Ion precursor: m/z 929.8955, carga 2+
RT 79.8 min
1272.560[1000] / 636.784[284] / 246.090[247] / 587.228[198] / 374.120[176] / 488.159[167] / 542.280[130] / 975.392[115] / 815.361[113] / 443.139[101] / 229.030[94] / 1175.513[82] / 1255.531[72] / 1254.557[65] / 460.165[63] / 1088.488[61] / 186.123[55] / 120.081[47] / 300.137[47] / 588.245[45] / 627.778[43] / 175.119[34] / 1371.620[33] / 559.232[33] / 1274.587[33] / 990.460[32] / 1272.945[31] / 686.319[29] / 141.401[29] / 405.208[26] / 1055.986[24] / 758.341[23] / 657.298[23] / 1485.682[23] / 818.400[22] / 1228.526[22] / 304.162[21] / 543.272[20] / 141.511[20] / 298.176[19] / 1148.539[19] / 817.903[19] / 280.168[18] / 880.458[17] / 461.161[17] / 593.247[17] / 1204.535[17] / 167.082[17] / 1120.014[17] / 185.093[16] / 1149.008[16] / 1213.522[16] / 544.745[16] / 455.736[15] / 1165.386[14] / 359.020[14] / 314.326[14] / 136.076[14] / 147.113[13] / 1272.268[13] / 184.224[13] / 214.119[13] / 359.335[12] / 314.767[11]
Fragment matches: 167.082 int(PS-H2O), 175.119 y1, 185.093 int(PS), 186.123 int(NV-CO), 214.119 int(NV), 246.090 int(MN), 298.176 int(PSL), 304.162 y2, 374.120 b3, 405.208 y3, 460.165 a4, 488.159 b4, 544.745 y9(2+), 559.232 a5, 587.228 b5, 627.778 y11-H2O(2+), 636.784 y11(2+), 657.298 y5, 686.319 y12(2+), 758.341 y6, 815.361 y7, 975.392 y8, 1088.488 y9, 1175.513 y10, 1254.557 y11-H2O, 1255.531 y11-NH3, 1272.560 y11, 1371.620 y12, 1485.682 y13
Best candidate: C[Pyro-carbamidomethyl]VMNVPSLC[Carbamidomethyl]GTDHTER
P(correct): 0.70
Neutral mass: 1857.776 Da

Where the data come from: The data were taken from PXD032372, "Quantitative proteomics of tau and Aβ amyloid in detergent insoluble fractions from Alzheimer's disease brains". The sample originates from Homo sapiens. Recorded for this sample: material: frontal cortex; clinical group: Alzheimer's disease. Enzymatic digestion was performed using trypsin. MS/MS on Orbitrap Eclipse, fragmentation by HCD.